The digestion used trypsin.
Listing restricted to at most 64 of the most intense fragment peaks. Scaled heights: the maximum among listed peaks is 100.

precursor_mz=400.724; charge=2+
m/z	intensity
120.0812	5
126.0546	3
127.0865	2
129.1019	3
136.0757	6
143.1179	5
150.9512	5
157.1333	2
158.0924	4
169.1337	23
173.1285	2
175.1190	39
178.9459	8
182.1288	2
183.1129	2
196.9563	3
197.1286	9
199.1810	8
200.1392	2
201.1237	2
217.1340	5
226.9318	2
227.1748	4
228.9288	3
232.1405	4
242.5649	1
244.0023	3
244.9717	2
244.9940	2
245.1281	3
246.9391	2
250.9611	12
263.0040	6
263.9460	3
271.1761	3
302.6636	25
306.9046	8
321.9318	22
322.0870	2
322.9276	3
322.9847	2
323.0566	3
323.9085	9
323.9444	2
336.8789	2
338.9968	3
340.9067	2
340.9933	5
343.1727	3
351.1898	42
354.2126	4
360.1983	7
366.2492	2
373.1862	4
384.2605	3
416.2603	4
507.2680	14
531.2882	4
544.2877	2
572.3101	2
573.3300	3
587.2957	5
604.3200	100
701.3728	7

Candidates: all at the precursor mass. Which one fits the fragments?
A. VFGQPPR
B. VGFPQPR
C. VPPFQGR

Choice C, VPPFQGR. Match counts for b and y ions: 3 for A, 3 for B and 9 for C.

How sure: 99%
Fragment ions:
604.3200  y5
351.1898  y6(2+)
175.1190  y1
302.6636  y5(2+)
169.1337  a2
507.2680  y4
197.1286  b2
360.1983  y3
701.3728  y6
587.2957  y5-NH3
217.1340  PF-CO internal
120.0812  imm F
158.0924  y1-NH3
373.1862  PFQ internal
232.1405  y2
245.1281  PF internal
343.1727  y3-NH3